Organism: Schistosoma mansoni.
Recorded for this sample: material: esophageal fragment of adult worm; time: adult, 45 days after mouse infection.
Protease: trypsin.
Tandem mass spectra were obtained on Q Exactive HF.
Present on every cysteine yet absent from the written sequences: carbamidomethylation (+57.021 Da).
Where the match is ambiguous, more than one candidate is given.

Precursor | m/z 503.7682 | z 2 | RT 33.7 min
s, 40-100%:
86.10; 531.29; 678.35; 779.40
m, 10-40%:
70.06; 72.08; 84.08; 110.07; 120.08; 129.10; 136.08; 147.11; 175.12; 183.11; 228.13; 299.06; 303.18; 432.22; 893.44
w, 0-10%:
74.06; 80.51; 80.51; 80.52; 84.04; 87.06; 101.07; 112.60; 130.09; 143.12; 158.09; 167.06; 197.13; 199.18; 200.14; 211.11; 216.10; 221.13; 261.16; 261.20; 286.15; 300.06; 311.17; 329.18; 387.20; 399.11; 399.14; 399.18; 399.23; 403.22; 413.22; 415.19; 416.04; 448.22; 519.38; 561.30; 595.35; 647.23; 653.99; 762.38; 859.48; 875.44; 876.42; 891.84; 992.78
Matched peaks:
- Imm-V, 72.08
- Imm-T, 74.06
- Imm-E-H2O, 84.04
- Imm-L/I, 86.10
- Imm-N, 87.06
- Imm-Q, 101.07
- Imm-F, 120.08
- y1-NH3+, 158.09
- y1+, 175.12
- a2+, 200.14
- b2-NH3+, 211.11
- internal NT, 216.10
- b2+, 228.13
- y2-NH3+, 286.15
- y2+, 303.18
- b3-H2O+, 311.17
- b3+, 329.18
- y3-NH3+, 415.19
- y3+, 432.22
- y4+, 531.29
- y5+, 678.35
- y6-NH3+, 762.38
- y6+, 779.40
- y7-H2O+, 875.44
- y7-NH3+, 876.42
- y7+, 893.44
Interpretation: LNTFVEQR - very high
Theoretical neutral mass: 1005.5243 Da